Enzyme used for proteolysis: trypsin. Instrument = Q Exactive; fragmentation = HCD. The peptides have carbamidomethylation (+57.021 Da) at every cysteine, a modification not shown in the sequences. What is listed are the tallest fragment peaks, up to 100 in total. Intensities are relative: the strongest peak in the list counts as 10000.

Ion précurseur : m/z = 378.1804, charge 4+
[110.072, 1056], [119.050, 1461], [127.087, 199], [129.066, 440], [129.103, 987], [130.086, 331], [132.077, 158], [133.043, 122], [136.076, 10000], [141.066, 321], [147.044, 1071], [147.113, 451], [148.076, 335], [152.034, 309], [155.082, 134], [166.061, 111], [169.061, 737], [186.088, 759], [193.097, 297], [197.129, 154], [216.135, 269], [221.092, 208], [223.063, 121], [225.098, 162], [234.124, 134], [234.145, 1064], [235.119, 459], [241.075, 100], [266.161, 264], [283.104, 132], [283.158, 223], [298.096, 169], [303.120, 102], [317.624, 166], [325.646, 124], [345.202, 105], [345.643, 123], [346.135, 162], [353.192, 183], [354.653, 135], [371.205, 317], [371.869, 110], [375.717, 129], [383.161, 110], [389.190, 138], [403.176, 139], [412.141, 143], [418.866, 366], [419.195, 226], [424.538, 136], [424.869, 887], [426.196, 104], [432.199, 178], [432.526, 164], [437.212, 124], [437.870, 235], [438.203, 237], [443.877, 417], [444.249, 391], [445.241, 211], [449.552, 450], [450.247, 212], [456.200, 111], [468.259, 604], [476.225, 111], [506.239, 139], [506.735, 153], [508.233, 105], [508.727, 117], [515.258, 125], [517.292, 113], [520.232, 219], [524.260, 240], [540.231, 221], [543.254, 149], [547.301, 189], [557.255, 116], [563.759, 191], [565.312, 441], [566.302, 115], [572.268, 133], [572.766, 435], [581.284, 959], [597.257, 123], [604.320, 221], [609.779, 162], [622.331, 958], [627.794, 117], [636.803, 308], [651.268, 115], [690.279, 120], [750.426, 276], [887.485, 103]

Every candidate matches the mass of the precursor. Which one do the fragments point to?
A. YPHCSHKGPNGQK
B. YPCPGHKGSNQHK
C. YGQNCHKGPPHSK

Answer: C, YGQNCHKGPPHSK.

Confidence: very strong, 99%
Fragment matches: 110.07 imm H, 127.09 internal GP-CO, 129.10 y1-H2O, 130.09 y1-NH3, 133.04 imm C(cam), 136.08 imm Y, 147.11 y1, 155.08 internal GP, 186.09 internal GQ, 193.10 a2, 216.14 y2-H2O, 221.09 b2, 225.10 internal HS, 234.15 y2, 235.12 internal PH, 266.16 internal HK, 283.16 y5++, 298.10 internal CH, 353.19 y3-H2O, 371.21 y3, 375.72 y7++, 412.14 internal NCH, 426.20 b11+++, 444.25 y8++, 449.55 y12+++, 450.25 y4-H2O, 468.26 y4, 515.26 y9-H2O++, 524.26 y9++, 547.30 y5-H2O, 565.31 y5, 572.77 y10-NH3++, 581.28 y10++, 604.32 y6-H2O, 622.33 y6, 636.80 y11-NH3++, 750.43 y7, 887.49 y8